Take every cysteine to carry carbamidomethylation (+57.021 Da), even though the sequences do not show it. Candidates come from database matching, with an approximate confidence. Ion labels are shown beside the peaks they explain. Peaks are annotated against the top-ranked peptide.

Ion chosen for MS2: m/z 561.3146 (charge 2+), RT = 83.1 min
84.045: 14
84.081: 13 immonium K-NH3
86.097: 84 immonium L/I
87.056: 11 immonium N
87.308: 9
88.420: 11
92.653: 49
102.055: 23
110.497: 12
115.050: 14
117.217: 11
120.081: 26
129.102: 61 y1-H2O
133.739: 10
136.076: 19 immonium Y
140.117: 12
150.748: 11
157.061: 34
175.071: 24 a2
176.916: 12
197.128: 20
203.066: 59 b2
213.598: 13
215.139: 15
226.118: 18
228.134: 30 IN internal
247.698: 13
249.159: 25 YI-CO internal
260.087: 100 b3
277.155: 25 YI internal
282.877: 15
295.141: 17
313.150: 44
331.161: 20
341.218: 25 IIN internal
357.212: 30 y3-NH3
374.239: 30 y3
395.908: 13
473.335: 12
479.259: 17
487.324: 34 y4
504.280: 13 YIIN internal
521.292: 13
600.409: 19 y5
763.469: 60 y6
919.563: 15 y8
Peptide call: SDGVYIINLK
Probability: 99%
Next best: none in contention
Modified residues: none
Calculated mass: 1120.6128 Da
Mass error: +1.6 ppm
Bond coverage: 6 of 9
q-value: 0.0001
Organism: Sparus aurata

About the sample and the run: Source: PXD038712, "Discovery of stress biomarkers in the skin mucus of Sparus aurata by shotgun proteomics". Species sampled: Sparus aurata. Conditions of this sample: material: skin mucus; treatment: hypoxia. The sample was digested using trypsin. Run on Q Exactive.